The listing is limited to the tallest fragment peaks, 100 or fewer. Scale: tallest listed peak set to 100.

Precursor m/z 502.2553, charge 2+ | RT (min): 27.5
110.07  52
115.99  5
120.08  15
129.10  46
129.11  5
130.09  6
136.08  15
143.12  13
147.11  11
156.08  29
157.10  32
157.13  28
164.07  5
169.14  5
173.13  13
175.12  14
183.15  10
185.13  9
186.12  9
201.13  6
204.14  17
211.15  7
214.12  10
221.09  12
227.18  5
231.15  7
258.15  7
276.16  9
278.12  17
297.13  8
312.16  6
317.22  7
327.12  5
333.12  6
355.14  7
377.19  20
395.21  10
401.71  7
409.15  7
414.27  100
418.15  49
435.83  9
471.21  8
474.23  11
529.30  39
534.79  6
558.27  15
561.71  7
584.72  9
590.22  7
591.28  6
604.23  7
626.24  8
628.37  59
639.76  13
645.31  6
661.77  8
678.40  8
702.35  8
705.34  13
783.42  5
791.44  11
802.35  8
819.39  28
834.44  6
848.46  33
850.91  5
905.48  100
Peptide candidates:
  ALNFYYGR (confidence 90%)
Share of listed intensity explained: 15%; Cleavages seen: 5 of 7; Protein match: Phosphate ABC transporter ATP-binding protein (C3Y92_19100, A0A4V0YRB6); Neutral mass: 1002.496 Da; Residues whose order the peaks leave open: A1-L2, Y6-G7
Peak labels:
120.08	imm F
129.11	imm R
136.08	imm Y
157.13	a2
175.12	y1
185.13	b2
395.21	y3
558.27	y4
705.34	y5
802.35	y6-NH3
819.39	y6

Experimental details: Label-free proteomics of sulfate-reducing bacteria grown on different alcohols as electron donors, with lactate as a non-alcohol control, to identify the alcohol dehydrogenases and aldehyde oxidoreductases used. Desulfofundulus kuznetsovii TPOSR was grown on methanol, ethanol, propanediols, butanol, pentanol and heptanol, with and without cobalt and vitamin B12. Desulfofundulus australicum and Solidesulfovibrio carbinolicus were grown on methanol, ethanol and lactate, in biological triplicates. The sample: material: cells; genotype: wild type; treatment: electron donor: methanol; dose: 20 mM; medium: sulfate basal medium with cobalt and vitamin B12; time: mid-exponential phase. Digestion protease: trypsin. Mass spectrometer Orbitrap Exploris 480, fragmentation HCD.